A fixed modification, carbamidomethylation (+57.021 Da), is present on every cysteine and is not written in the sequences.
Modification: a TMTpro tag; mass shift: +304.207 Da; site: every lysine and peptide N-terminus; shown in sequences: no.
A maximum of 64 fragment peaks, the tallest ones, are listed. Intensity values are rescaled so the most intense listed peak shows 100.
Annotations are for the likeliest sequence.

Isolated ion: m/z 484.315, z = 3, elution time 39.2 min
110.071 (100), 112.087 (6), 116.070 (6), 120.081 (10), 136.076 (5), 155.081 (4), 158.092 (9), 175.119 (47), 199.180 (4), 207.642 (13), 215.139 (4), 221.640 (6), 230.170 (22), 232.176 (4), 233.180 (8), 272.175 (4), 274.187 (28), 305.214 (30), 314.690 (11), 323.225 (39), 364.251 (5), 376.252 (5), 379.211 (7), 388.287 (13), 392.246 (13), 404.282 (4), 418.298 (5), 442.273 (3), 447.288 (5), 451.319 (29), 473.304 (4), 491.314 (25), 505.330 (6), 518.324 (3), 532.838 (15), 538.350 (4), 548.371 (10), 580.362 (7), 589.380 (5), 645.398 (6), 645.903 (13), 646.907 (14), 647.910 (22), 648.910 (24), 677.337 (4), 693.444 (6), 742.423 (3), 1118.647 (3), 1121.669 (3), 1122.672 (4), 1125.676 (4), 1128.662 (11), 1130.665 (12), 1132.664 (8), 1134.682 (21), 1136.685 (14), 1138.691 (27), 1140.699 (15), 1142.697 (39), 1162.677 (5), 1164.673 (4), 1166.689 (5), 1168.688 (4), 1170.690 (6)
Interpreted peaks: 175.119 = y1; 274.187 = y2; 538.350 = y7²⁺; 376.252 = b1; 447.288 = b2; 518.324 = b3; 532.838 = b5²⁺; 589.380 = b6²⁺; 158.092 = y1-NH3; 112.087 = R-NH3 immonium; 305.214 = cleaved tag
Assignment: AAANKLVR
P(correct): 99%
Alternative assignments: none in contention
Modified residues: only the fixed ones; Monoisotopic mass: 1449.9277 Da; Bond coverage: 6 of 7; Species: Homo sapiens; Precursor neutral mass: 1449.923 Da

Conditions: The biological material was derived from Homo sapiens. Proteins were digested with trypsin. Spectra were acquired by HCD fragmentation; the instrument was Orbitrap Exploris 480.